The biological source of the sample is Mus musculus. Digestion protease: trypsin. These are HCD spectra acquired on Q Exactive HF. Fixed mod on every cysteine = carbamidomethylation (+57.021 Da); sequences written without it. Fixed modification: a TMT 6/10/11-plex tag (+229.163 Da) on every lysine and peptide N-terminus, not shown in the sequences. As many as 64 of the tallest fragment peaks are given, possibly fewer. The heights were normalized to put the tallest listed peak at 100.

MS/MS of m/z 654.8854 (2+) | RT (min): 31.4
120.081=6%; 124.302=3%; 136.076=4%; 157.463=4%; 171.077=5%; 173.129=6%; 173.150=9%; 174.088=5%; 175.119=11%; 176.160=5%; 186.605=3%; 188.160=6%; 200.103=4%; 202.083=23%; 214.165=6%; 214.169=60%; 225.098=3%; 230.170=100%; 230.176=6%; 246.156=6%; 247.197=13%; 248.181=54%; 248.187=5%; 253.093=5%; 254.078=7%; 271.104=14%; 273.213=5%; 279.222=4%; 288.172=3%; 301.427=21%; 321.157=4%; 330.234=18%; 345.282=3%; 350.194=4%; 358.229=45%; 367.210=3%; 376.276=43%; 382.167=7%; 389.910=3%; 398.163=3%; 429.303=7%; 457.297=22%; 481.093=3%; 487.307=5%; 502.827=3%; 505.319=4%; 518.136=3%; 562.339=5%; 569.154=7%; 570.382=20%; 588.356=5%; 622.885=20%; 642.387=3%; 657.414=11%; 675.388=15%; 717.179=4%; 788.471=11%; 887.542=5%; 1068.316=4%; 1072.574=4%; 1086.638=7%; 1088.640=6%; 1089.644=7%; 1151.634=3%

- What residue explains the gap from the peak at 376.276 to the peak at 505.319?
  They sit 129.043 apart, and that matches glutamate (E) (residue mass 129.043).

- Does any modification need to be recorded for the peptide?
  Yes (oxidation on M5).

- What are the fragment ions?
  376.276 y1 +K
505.319 y2 +E
358.229 b1 +Q
457.297 b2 +V
570.382 b3 +L
657.414 b4 +S
487.307 y2-H2O
588.356 y3-CH4SO
675.388 y4-CH4SO
788.471 y5-CH4SO
887.542 y6-CH4SO
330.234 a1
429.303 a2
622.885 p-CH4SO²⁺
230.170 tag ion

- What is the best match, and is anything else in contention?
  QVLSM(ox)EK
Confidence: high

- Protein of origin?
  Potassium voltage-gated channel subfamily KQT member 2 (Kcnq2, Q9Z351), residues 638 to 644.

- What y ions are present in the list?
  y1 and y2.

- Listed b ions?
  b1, b2, b3 and b4.